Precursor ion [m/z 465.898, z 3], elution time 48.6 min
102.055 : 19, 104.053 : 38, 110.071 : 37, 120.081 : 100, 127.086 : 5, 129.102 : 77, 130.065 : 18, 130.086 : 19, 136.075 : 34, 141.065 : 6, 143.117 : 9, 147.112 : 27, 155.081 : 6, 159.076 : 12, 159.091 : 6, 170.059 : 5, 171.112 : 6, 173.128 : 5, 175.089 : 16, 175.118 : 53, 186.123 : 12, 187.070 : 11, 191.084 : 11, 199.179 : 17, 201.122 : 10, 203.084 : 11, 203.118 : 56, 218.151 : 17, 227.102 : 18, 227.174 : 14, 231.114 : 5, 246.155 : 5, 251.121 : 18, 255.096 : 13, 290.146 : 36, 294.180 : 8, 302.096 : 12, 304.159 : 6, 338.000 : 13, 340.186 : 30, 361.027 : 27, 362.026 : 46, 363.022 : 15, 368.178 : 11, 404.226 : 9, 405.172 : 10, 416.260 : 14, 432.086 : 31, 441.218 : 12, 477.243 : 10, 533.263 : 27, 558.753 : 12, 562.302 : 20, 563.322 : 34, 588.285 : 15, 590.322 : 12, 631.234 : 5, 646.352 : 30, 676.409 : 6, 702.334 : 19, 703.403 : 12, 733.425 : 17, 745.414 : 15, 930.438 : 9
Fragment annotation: 104.053 -> imm M; 175.089 -> a2; 175.118 -> y1; 203.084 -> b2; 290.146 -> y2; 405.172 -> y3; 533.263 -> y4; 646.352 -> y5; 745.414 -> y6
Proposed sequence: MAVMAM[Oxidation]VIKDDR [55%]; else MAVM[Oxidation]AMVIKDDR [45%]
Source protein: 5'-deoxynucleotidase HDDC2 (HDDC2, Q7Z4H3)
Protein positions: 53-64
Taxon: Homo sapiens

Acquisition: Species: Homo sapiens. Digestion protease: trypsin. Tandem mass spectra were obtained by HCD.